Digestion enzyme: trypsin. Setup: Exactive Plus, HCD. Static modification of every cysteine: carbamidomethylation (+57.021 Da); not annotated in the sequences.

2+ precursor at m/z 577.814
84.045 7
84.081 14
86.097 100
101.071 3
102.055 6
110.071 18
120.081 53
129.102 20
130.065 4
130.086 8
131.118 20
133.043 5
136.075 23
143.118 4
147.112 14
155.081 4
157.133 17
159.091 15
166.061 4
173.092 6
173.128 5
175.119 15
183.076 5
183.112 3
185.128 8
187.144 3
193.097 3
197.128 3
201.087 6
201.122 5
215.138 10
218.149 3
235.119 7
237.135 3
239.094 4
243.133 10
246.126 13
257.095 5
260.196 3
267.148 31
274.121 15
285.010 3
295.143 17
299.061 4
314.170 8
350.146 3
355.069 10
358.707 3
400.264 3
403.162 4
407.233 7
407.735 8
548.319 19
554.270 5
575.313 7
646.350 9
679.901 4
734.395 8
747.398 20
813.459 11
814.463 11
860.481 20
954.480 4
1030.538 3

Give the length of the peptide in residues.
Its length is 10 residues.

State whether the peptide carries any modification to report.
None.

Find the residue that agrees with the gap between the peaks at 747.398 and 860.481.
Difference 113.083, in line with leucine or isoleucine (L/I) (residue mass 113.084).

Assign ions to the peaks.
imm. E-H2O 84.045, imm. L/I 86.097, imm. E 102.055, imm. F 120.081, y1+ 175.119, a2+ 267.148, b2+ 295.143, internal-LAE 314.170, y5+ 575.313, y6+ 646.350, y7+ 747.398, y8+ 860.481

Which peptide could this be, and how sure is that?
FFLTASLAER (firm, 99%)